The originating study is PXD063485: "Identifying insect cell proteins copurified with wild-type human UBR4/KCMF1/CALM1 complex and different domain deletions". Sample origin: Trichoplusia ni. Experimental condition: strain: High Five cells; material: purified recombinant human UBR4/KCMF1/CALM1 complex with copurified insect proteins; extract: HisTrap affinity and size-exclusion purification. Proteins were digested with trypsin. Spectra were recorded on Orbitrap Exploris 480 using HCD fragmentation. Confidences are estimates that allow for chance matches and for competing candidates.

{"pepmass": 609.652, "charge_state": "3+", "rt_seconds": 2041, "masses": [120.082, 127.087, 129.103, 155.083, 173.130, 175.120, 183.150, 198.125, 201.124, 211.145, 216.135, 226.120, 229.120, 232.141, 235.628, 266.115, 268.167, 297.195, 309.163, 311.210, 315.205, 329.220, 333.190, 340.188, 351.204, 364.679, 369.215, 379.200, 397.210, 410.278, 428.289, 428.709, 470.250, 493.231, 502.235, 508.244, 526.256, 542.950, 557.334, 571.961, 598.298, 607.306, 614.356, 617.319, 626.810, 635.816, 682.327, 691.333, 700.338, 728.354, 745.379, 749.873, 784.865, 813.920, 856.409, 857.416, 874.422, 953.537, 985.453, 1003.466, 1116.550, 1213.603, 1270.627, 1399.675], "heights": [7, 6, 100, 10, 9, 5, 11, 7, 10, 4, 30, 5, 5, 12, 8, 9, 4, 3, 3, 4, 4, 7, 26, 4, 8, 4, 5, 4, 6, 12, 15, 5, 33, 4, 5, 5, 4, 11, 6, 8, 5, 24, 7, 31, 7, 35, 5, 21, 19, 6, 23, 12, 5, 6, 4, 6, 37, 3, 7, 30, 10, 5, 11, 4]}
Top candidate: LSKVEGPLEEQFHTGR
Certainty: very high, 99%
Mods: none
Elemental formula: C80H127N23O26
Monoisotopic mass: 1825.9323 Da
Intensity explained: 79%
Bonds covered: 15 of 15
Order taken from the database: none
Labelled peaks: 120.082 = Imm-F, 127.087 = internal GP-28, 155.083 = internal GP, 173.130 = a2, 175.120 = y1, 183.150 = internal PL-28, 198.125 = internal SK-18, 201.124 = b2, 211.145 = internal PL, 216.135 = internal SK, 229.120 = internal VE, 232.141 = y2, 235.628 = y4^2+, 268.167 = internal GPL, 297.195 = internal SKV-18, 309.163 = y5^2+, 311.210 = b3-18, 315.205 = internal SKV, 329.220 = b3, 333.190 = y3, 340.188 = internal PLE, 364.679 = y6-17^2+, 397.210 = internal EGPL, 410.278 = b4-18, 428.289 = b4, 428.709 = y7-18^2+, 470.250 = y4, 493.231 = y8-18^2+, 502.235 = y8^2+, 542.950 = y14^3+, 557.334 = b5, 571.961 = y15^3+, 598.298 = y10-18^2+, 607.306 = y10^2+, 614.356 = b6, 617.319 = y5, 626.810 = y11-18^2+, 635.816 = y11^2+, 691.333 = y12-18^2+, 700.338 = y12^2+, 728.354 = y6-17, 745.379 = y6, 749.873 = y13^2+, 813.920 = y14^2+, 856.409 = y7-18, 874.422 = y7, 953.537 = b9, 985.453 = y8-18, 1003.466 = y8, 1116.550 = y9, 1213.603 = y10, 1270.627 = y11, 1399.675 = y12